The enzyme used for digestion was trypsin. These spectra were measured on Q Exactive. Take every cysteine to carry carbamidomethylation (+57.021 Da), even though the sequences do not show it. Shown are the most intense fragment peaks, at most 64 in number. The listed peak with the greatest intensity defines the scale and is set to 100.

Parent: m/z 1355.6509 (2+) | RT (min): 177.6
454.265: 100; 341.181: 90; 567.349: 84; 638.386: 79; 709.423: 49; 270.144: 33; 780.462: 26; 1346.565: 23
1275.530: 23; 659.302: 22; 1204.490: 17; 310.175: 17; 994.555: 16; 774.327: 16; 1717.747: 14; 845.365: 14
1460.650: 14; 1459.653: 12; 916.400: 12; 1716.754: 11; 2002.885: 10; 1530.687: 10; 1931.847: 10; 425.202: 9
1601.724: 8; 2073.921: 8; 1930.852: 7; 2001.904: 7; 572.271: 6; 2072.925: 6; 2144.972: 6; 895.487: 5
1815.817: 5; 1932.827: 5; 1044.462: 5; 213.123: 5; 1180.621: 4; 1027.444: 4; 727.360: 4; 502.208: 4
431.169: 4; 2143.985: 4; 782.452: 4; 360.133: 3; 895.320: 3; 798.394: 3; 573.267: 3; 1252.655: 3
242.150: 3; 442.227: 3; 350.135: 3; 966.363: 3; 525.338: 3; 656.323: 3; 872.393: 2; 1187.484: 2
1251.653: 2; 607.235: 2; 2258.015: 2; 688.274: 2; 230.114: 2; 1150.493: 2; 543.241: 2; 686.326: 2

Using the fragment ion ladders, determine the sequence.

A precursor at m/z 1355.6509 with charge 2+ means a neutral mass of 2709.287 Da.

Series: y; read from: C-terminus; start: water plus a proton (19.018):
y2 310.175: +291.157 = perhaps K + Y (order unknown)
y3 425.202: +115.027 = D
y4 572.271: +147.069 = F
y5 659.302: +87.031 = S
y6 774.327: +115.025 = D
y7 845.365: +71.038 = A
y8 916.400: +71.035 = A
y9 1044.462: +128.062 = Q
y10 1204.490: +160.028 = C(+57.02)
y11 1275.530: +71.040 = A
y12 1346.565: +71.035 = A
y13 1459.653: +113.088 = L/I
y14 1530.687: +71.034 = A
y15 1601.724: +71.037 = A
y16 1716.754: +115.030 = D
y17 1815.817: +99.063 = V
y18 1930.852: +115.035 = D
y20 2072.925: +142.073 = a gap consistent with A + A
MH+ exceeds the last y ion by 637.37, corresponding to residues left unassigned

Series: b; read from: N-terminus; start: a proton (1.007):
b(n) 213.123: +212.116 = residues left unassigned
b(n) 270.144: +57.021 = G
b(n) 341.181: +71.037 = A
b(n) 454.265: +113.084 = L/I
b(n) 567.349: +113.084 = L/I
b(n) 638.386: +71.037 = A
b(n) 709.423: +71.037 = A
b(n) 780.462: +71.039 = A
b(n) 895.487: +115.025 = D
b(n) 994.555: +99.068 = V
b(n) 1180.621: +186.066 = perhaps W, or A + D, or E + G (order unknown)
b(n) 1251.653: +71.032 = A

Sequence with mass gaps: [gap 212.116]GALLAAADVDAALAACQAADSFD[gap 291.157]. Leu and Ile weigh the same, so both are written L.

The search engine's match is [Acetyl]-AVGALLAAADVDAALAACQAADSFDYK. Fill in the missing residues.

The gap of 212.116 is [Acetyl]-AV, calculated 212.116.
The gap of 291.157 is YK, calculated 291.158.
Total: 2709.296 Da calculated, 2709.287 Da from the precursor.

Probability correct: 0.99
Assigned peaks: b5 454.265, b4 341.181, b6 567.349, b7 638.386, b8 709.423, b3 270.144, b9 780.462, y12 1346.565, y11 1275.530, y5 659.302, y10 1204.490, y2 310.175, b11 994.555, y6 774.327, y16 iso1 1717.747, y7 845.365, y13 iso1 1460.650, y13 1459.653, y8 916.400, y16 1716.754, y14 1530.687, y18 iso1 1931.847, y3 425.202, y15 1601.724, y20 iso1 2073.921, y18 1930.852, y4 572.271, y20 2072.925, b10 895.487, y17 1815.817, y9 1044.462, b2 213.123, b13 1180.621, y9-NH3 1027.444, int. AACQ 431.169, int. ACQ 360.133, b14 iso1 1252.655, a3 242.150, int. DSF 350.135, b14 1251.653